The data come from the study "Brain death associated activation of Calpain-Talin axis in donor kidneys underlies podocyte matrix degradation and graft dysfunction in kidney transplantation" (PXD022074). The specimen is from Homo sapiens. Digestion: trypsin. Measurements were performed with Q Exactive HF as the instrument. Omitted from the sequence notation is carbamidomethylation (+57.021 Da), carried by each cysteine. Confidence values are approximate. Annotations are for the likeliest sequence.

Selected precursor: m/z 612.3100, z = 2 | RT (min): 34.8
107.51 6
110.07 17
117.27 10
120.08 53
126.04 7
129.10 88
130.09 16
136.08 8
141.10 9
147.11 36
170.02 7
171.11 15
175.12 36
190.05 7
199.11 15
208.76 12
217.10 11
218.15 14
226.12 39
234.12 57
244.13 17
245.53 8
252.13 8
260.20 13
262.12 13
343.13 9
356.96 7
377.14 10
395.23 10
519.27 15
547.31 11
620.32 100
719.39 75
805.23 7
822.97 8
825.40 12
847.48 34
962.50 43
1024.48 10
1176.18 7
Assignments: y1 +R 175.12; y5 519.27; y6 +T 620.32; y7 +V 719.39; y8 +K 847.48; y9 +D 962.50; b2 +NF 262.12; b3 +D 377.14; a2 234.12; internal-DK 244.13; imm. F 120.08
Matches:
- NFDKVTGMGVR, 90%
Modifications: none
Matched intensity: 51%
Cleavages seen: 6 of 10
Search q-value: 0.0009
Taxon: Homo sapiens